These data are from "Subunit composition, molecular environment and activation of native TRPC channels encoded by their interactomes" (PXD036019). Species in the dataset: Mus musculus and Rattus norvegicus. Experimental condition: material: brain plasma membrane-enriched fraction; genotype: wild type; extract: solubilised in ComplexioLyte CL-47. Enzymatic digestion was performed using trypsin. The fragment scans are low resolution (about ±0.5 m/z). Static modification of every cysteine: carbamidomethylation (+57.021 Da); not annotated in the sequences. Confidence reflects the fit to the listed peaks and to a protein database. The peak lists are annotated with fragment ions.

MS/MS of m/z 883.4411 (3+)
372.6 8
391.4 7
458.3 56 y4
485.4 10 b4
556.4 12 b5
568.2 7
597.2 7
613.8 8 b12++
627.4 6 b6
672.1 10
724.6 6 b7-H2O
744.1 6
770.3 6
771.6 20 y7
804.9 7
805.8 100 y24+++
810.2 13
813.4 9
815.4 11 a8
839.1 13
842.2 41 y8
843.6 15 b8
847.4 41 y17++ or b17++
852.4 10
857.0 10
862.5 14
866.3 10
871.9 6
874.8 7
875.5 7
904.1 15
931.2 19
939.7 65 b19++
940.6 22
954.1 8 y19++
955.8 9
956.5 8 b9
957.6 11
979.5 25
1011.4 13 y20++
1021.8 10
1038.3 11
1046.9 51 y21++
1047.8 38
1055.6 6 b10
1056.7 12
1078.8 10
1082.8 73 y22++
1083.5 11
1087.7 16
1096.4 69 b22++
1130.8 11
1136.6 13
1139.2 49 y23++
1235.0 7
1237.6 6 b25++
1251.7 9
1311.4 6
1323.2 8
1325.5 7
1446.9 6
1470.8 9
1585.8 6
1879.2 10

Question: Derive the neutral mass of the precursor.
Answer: 2647.301 Da [(m/z − 1.00728) × 3].

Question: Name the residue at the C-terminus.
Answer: It is arginine (R).

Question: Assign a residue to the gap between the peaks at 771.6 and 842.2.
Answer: Here the gap is 70.6, a match for alanine (A) with its residue mass of 71.0.

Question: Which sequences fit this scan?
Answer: FSHLAADTIVNGAATSHLAPTDPADR (prob. 0.99)

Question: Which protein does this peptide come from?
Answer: Huntingtin-interacting protein 1-related protein (Hip1r, Q9JKY5, Mus musculus), residues 695 to 720.